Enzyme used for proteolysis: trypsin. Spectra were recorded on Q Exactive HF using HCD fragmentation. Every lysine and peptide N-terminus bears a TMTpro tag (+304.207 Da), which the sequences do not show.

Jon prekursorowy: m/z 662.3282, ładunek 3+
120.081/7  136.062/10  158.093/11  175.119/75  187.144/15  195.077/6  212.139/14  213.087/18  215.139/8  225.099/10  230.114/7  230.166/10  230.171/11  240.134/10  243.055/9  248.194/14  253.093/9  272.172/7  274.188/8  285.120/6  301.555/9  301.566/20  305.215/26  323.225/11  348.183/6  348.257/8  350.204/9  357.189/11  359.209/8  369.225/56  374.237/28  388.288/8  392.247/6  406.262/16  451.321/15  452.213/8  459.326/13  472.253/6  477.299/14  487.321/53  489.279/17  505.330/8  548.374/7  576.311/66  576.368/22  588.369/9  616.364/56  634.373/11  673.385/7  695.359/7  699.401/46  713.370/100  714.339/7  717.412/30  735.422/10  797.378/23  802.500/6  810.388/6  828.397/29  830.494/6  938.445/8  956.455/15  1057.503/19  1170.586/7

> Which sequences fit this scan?
- S(ph)LETLTQDHSNTVR (confidence 90%)
- SLET(ph)LTQDHSNTVR (confidence 10%)
Same sequence; the site is what is uncertain.

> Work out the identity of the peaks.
{"713.370": "y6", "175.119": "y1", "576.311": "y5", "616.364": "b3-H3PO4", "487.321": "b2-H3PO4", "717.412": "b4-H3PO4", "828.397": "y7", "305.215": "intact tag", "797.378": "b4-H2O", "1057.503": "y9", "489.279": "y4", "187.144": "int(TL-CO)", "956.455": "y8", "357.189": "y6++", "158.093": "y1-NH3", "225.099": "int(HS)", "253.093": "int(DH)", "938.445": "y8-H2O", "274.188": "y2", "215.139": "int(TL)", "230.114": "int(TQ)", "714.339": "b3", "1170.586": "y10", "695.359": "y6-H2O", "348.183": "y6-H2O++", "810.388": "y7-H2O", "472.253": "y4-NH3", "830.494": "b5-H3PO4"}

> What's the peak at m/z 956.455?
Identity of m/z 956.455: y8 - the last 8 residues (QDHSNTVR), charge 1+.

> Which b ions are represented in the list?
b3.